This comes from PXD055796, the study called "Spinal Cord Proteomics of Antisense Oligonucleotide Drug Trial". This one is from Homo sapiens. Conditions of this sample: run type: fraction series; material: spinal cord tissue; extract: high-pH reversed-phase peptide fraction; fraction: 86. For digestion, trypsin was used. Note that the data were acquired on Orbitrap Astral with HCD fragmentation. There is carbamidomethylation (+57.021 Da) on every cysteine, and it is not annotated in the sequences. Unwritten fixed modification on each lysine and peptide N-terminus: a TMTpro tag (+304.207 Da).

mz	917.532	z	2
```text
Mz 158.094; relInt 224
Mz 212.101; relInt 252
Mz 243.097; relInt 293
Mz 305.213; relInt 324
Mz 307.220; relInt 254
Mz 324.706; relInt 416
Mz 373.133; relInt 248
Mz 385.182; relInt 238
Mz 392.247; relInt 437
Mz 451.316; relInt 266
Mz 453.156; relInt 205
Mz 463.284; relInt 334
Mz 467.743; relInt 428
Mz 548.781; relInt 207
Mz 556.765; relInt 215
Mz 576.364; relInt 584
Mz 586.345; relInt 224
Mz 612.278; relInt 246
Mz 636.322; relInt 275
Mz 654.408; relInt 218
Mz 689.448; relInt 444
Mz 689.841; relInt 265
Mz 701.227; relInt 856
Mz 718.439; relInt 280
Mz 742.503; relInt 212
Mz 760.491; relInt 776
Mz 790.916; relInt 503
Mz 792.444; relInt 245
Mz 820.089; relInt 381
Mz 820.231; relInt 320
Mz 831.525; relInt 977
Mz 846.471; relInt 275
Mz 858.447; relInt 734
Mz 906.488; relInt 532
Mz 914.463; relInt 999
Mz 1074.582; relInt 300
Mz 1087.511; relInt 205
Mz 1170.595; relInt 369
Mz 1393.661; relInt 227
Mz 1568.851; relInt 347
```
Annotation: {"y1": 451.316, "y4": 792.444, "y5": 906.488, "y7": 1074.582, "b1": 392.247, "b2": 463.284, "b3": 576.364, "b4": 689.448, "b5": 760.491, "b6": 831.525, "intact tag": 305.213}
Ranked matches:
  SAILAAPNPDEK: 0.99
Chemical formula: C69[13C]14H138N16[15N]4O25
Explained intensity: 34%
Bonds covered: 9 of 11
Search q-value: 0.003
From protein: Syntaxin-1B (STX1B, P61266)
Location: 58-69
Cleavage: one end was not made by the enzyme
Order taken from the database: P9-E11